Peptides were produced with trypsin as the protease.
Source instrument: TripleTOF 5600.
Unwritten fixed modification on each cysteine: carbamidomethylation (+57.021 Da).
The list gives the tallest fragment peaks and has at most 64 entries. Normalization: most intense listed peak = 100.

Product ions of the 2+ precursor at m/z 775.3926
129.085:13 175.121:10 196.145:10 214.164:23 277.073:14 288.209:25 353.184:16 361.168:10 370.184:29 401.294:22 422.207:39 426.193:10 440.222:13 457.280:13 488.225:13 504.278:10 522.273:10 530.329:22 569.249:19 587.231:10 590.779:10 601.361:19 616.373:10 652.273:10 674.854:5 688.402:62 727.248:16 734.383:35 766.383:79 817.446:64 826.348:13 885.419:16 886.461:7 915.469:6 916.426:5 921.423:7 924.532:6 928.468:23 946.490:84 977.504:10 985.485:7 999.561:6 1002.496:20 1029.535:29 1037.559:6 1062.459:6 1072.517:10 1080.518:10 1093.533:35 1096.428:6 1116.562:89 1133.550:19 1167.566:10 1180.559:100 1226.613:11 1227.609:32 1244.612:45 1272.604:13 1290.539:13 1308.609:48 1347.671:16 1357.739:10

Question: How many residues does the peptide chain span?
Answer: 13 residues.

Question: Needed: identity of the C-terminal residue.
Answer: Residue: arginine (R).

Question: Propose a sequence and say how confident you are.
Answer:
  QLQSM[+15.9949]EESAEILR (confidence 0.99)

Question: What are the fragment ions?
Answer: 175.121 -> y(1) | 288.209 -> y(2) | 401.294 -> y(3) | 530.329 -> y(4) | 601.361 -> y(5) | 688.402 -> y(6) | 817.446 -> y(7) | 946.490 -> y(8) | 1093.533 -> y(9) | 1180.559 -> y(10) | 590.779 -> y(10)^2+ | 1308.609 -> y(11) | 928.468 -> y(8)-H2O | 1116.562 -> y(10)-CH4SO | 1244.612 -> y(11)-CH4SO | 353.184 -> b(3)-NH3 | 440.222 -> b(4)-NH3 | 766.383 -> parent-H2O^2+

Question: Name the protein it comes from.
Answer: ADP-ribosylation factor GTPase-activating protein AGD3 (AGD3, Q5W7F2), residues 15 to 27 (shared; other genes: 2).

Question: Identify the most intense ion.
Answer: m/z 1180.559 = y(10); the last 10 residues (SMEESAEILR), charge 1+.

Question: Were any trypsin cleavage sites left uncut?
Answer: No missed sites.

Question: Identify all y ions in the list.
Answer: y1, y2, y3, y4, y5, y6, y7, y8, y9, y10 and y11.